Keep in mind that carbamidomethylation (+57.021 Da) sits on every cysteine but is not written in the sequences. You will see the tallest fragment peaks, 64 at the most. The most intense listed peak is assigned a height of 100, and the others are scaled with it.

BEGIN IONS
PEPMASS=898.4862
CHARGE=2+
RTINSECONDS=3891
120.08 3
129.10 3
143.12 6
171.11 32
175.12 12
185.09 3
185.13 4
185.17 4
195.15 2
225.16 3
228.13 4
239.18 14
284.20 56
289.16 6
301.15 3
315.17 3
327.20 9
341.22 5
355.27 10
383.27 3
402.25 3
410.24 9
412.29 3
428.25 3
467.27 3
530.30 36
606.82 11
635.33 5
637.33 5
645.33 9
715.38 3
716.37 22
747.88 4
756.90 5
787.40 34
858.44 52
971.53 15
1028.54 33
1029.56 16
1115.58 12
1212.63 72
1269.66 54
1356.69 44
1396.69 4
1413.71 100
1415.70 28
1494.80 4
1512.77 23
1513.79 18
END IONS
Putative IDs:
  VAIVGSGPSGLAAADQLNR: near certain, 99%
PTMs: none; Formula: C76H130N24O26; Monoisotopic mass: 1794.9588 Da; Precursor mass error: -0.5 ppm; Matched intensity: 85%; From protein: glutamate synthase (NADH) (LOC101254281, A0A3Q7FKX4); Precursor neutral mass: 1794.958 Da
Fragment annotation:
- 175.12: y1
- 289.16: y2
- 402.25: y3
- 530.30: y4
- 645.33: y5
- 716.37: y6
- 787.40: y7
- 858.44: y8
- 971.53: y9
- 1028.54: y10
- 1115.58: y11
- 1212.63: y12
- 606.82: y12^2+
- 1269.66: y13
- 635.33: y13^2+
- 1356.69: y14
- 1413.71: y15
- 1512.77: y16
- 756.90: y16^2+
- 171.11: b2
- 284.20: b3
- 383.27: b4
- 1396.69: y15-17
- 747.88: y16-18^2+
- 143.12: a2
- 355.27: a4
- 185.09: internal PS
- 185.13: internal AI
- 228.13: internal LN
- 301.15: internal VGSG
- 327.20: internal LAAA
- 341.22: internal AIVG

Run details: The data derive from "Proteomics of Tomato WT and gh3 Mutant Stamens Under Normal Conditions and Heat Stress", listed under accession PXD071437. Sample species: Solanum lycopersicum. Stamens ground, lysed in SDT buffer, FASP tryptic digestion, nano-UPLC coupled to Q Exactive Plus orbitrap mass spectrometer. Experimental condition: strain: Micro-Tom; material: stamens from 10 mm floral buds. Protease used: trypsin.